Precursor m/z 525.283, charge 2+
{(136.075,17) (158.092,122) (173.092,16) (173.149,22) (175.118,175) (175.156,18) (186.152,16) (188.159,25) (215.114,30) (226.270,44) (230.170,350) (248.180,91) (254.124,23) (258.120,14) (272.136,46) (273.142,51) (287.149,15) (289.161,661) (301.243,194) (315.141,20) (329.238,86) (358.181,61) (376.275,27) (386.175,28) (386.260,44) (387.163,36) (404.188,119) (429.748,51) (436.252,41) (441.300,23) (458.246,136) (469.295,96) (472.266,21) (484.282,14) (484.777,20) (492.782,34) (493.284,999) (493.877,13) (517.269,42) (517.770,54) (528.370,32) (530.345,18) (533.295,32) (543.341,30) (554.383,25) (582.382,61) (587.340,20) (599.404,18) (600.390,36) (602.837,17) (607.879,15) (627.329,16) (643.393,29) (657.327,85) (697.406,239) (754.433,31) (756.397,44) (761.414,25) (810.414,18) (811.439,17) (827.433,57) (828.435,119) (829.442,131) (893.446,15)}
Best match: [TMT6plex]-VGM[Oxidation]LN[Deamidated]GGR
P(correct): 0.99
Formula: C40[13C]4H77N12[15N]O14S; Explained intensity: 69%; Bonds covered: 6 of 7; Observed mass: 1048.551 Da; Residues whose order the peaks leave open: none
Annotated peaks:
158.092	y1-NH3
175.118	y1
215.114	y2-NH3
230.170	whole tag
272.136	y3-NH3
289.161	y3
301.243	a1
329.238	b1
386.175	y4-H2O
386.260	b2
387.163	y4-NH3
404.188	y4
469.295	b3-CH4SO
493.284	precursor-CH4SO++
517.269	y5
533.295	b3
582.382	b4-CH4SO
657.327	y7-CH4SO
697.406	b5-CH4SO
754.433	b6-CH4SO

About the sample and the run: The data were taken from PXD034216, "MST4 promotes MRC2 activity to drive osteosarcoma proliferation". Organism: Homo sapiens. Sample conditions: strain: SaOS-2; material: osteosarcoma cells; tmt mix: MST4 overexpression and empty vector control, three replicates each. Digest: trypsin. Instrument: Orbitrap Fusion; fragmentation: HCD.